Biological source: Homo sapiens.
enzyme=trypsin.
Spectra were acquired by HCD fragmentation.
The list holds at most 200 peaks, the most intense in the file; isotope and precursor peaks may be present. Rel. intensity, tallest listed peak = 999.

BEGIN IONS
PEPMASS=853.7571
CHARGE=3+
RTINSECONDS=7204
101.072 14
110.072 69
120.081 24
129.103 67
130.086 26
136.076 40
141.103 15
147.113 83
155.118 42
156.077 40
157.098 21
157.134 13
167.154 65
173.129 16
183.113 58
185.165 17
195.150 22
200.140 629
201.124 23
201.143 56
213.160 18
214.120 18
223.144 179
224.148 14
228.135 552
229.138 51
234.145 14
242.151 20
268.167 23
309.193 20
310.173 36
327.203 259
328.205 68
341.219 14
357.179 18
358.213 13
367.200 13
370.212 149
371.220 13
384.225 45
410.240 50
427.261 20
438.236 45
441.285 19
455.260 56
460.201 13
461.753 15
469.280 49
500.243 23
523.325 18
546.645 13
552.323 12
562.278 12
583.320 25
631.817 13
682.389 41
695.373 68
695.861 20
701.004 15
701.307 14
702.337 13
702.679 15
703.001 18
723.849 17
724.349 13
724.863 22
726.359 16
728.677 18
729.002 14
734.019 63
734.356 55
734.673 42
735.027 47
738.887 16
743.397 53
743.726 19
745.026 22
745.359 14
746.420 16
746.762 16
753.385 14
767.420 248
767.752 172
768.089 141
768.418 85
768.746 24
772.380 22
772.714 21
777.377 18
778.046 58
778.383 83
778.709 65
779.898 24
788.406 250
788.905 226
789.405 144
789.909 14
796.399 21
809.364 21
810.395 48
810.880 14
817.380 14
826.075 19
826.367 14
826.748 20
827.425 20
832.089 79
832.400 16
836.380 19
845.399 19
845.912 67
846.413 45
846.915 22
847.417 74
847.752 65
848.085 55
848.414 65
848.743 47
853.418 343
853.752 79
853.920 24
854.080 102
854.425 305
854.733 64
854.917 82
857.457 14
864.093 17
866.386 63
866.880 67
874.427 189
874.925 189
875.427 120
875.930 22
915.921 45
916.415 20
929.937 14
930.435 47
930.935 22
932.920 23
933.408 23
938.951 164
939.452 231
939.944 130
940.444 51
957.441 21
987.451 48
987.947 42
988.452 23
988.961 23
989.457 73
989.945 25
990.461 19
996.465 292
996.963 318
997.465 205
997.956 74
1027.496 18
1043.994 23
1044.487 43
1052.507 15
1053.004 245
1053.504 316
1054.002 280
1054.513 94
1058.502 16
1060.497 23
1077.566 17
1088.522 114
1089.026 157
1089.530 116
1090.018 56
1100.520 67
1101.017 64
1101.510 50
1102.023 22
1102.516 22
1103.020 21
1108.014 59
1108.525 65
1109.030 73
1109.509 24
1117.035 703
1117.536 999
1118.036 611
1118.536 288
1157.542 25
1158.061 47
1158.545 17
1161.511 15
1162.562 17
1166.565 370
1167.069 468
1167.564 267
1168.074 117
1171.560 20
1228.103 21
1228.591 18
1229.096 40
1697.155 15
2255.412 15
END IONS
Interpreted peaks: y1 +K 147.113 | y2 +S 234.145 | y14²⁺ 695.373 | y16²⁺ +GE 788.406 | y17²⁺ +D 845.912 | y18²⁺ +G 874.427 | y19²⁺ +E 938.951 | y20²⁺ +D 996.465 | y21²⁺ +L 1053.004 | y22²⁺ +A 1088.522 | y23²⁺ +G 1117.035 | y23³⁺ 745.026 | y24²⁺ +V 1166.565 | y24³⁺ 778.046 | b2 +NL 228.135 | b3 +V 327.203 | b4 +G 384.225 | b5 +A 455.260 | y1-H2O 129.103 | y1-NH3 130.086 | y16-NH3²⁺ 779.898 | y19-H2O²⁺ 929.937 | y19-NH3²⁺ 930.435 | y20-H2O²⁺ 987.451 | y21-H2O²⁺ 1043.994 | y21-NH3²⁺ 1044.487 | y23-H2O²⁺ 1108.014 | y24-NH3²⁺ 1158.061 | b3-H2O 309.193 | b3-NH3 310.173 | b4-NH3 367.200 | b5-NH3 438.236 | a2 200.140 | parent³⁺ 853.752 | VG internal 157.098 | LS-CO internal 173.129 | LS-H2O internal 183.113 | LV-CO internal 185.165 | LS internal 201.124 | LV internal 213.160 | GAL internal 242.151 | LVGA internal 341.219 | GALD internal 357.179 | a2 isotope 201.143 | b2 isotope 229.138 | b3 isotope 328.205 | y23³⁺ isotope 745.359 | y24³⁺ isotope 778.383 | y16²⁺ isotope 788.905 | y16²⁺ 2nd isotope 789.405 | y16²⁺ 3rd isotope 789.909 | y17²⁺ isotope 846.413 | y17²⁺ 2nd isotope 846.915 | parent³⁺ isotope 854.080 | y18²⁺ isotope 874.925 | y18²⁺ 2nd isotope 875.427 | y18²⁺ 3rd isotope 875.930 | y19-NH3²⁺ isotope 930.935 | y19²⁺ isotope 939.452 | y20-H2O²⁺ isotope 987.947 | y20-H2O²⁺ 2nd isotope 988.452 | y20-H2O²⁺ 3rd isotope 988.961 | y20²⁺ isotope 996.963 | y20²⁺ 2nd isotope 997.465 | y21²⁺ isotope 1053.504 | y21²⁺ 2nd isotope 1054.002 | y21²⁺ 3rd isotope 1054.513 | y22²⁺ isotope 1089.026 | y22²⁺ 2nd isotope 1089.530 | y23-H2O²⁺ isotope 1108.525 | y23-H2O²⁺ 2nd isotope 1109.030 | y23²⁺ isotope 1117.536 | y23²⁺ 2nd isotope 1118.036 | y23²⁺ 3rd isotope 1118.536 | y24²⁺ isotope 1167.069 | y24²⁺ 2nd isotope 1167.564 | y24²⁺ 3rd isotope 1168.074
Interpretation: NLVGALDEGDGESAAGSGGGRWRLSK, 0.90
Mods: none | Formula: C106H171N35O39 | Mass error: +0.8 ppm | Protein: Ankyrin repeat domain-containing protein SOWAHC (SOWAHC, Q53LP3) | Position in protein: 392-417 | Taxon: Homo sapiens | Observed mass: 2558.249 Da | Stretches of unproven order: N1-L2, G11-E12, S13-L24